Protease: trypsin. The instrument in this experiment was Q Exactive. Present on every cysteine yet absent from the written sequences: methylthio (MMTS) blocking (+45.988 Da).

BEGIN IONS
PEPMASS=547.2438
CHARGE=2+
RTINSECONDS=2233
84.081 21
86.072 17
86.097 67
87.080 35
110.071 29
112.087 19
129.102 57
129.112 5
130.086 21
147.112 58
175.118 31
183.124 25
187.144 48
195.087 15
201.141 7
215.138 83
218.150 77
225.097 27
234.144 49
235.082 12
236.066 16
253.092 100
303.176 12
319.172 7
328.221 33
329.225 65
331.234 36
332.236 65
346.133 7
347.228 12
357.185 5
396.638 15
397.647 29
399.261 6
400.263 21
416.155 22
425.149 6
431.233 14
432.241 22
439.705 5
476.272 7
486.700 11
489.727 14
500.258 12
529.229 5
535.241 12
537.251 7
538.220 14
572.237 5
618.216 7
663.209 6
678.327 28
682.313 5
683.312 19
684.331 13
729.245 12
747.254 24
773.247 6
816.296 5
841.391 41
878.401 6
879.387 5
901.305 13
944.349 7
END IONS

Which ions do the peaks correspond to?
147.11	y1
234.14	y2
347.23	y3
476.27	y4
678.33	y6
841.39	y7
489.73	y8++
253.09	b2
416.16	b3
618.22	b5
747.25	b6
129.10	y1-H2O
130.09	y1-NH3
235.08	b2-H2O
729.25	b6-H2O
225.10	a2
84.08	imm K-NH3
86.10	imm L/I
110.07	imm H

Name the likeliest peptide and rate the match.
DHYSDEISK
Match probability: 0.99